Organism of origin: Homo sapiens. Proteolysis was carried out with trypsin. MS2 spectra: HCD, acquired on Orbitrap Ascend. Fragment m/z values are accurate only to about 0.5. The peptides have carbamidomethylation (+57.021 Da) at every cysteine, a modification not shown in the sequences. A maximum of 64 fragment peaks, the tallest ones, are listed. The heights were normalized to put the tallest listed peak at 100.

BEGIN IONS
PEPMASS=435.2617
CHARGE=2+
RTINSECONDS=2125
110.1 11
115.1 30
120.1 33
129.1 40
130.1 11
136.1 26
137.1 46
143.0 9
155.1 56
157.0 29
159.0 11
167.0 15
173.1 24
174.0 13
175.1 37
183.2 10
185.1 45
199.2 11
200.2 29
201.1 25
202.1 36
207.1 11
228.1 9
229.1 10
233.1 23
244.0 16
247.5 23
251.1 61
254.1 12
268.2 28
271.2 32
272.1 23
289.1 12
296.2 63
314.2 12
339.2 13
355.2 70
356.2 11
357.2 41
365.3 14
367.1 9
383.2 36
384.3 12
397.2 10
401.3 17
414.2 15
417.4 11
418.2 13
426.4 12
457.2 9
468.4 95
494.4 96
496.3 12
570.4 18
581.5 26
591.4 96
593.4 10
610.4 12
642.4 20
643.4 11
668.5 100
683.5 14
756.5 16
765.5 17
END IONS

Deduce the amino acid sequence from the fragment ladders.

The 2+ precursor ion, m/z 435.2617, has neutral mass 868.509 Da.

We read the y series from the C-terminus, starting from water plus a proton (19.018):
y 155.1: +136.1 = a gap of unknown composition
y 268.2: +113.1 = L/I
y 355.2: +87.0 = S
y 468.4: +113.2 = L/I
y 581.5: +113.1 = L/I
y 668.5: +87.0 = S
From the end of the y ladder to the whole peptide (MH+): 201.0 = a mass that would fit N + S

We read the b series from the N-terminus, starting from a proton (1.007):
b2 202.1: +201.1 = a mass that would fit N + S
b3 289.1: +87.0 = S

Putting the steps together: {201.1}SLLSL{136.1}. This is not a full sequence. Read L as L or I.

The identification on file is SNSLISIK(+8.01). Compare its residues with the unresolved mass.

201.1 Da is SN, whose residues add up to 201.075.
136.1 Da is K(+8.01), whose residues add up to 136.109.
Its calculated mass is 868.511 Da, and the precursor gives 868.509.

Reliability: firm, 99%
Peak annotations: 137.1 (y1-H2O+) | 155.1 (y1+) | 185.1 (b2-NH3+) | 202.1 (b2+) | 268.2 (y2+) | 271.2 (b3-H2O+) | 289.1 (b3+) | 355.2 (y3+) | 356.2 (y3+ isotope) | 426.4 (prec-H2O++) | 468.4 (y4+) | 581.5 (y5+) | 668.5 (y6+) | 765.5 (y7-NH3+)